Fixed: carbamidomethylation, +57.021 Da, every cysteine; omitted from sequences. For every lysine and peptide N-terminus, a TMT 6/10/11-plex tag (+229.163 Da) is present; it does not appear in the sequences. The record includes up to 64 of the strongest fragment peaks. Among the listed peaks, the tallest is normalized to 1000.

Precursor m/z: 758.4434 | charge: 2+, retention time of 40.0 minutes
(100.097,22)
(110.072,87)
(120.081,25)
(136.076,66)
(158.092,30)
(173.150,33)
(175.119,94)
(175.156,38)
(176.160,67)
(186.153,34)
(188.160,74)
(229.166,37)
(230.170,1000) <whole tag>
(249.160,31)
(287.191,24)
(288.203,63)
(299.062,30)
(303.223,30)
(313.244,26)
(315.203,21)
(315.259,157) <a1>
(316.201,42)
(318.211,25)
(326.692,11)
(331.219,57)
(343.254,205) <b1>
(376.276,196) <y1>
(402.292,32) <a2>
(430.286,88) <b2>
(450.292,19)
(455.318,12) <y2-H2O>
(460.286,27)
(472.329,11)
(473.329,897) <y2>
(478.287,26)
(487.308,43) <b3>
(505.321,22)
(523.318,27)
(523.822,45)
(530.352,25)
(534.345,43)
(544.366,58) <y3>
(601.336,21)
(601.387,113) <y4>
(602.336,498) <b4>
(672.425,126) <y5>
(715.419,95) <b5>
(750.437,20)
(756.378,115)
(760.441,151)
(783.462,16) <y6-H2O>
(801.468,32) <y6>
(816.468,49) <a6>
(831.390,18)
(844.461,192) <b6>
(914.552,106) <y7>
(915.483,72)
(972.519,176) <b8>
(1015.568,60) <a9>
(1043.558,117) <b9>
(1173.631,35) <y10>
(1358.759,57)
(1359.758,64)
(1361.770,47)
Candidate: LSGDLEAGAPK
Confidence in the match: 99%
Theoretical neutral mass: 1514.8710 Da; Precursor mass error: +0.8 ppm; Explained intensity: 71%; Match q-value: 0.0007; Protein's organism: Mus musculus

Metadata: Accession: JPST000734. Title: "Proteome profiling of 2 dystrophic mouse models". Organism of origin: Mus musculus. Sample conditions: strain: C57BL/6 background; material: tibialis anterior muscle; health: mixed: healthy and Duchenne muscular dystrophy models; multiplexed genotypes: wild type, mdx, mdx52 (3 mice each); fraction: IEF fraction 39. Digestion enzyme: trypsin. MS2 spectra: HCD, acquired on Q Exactive.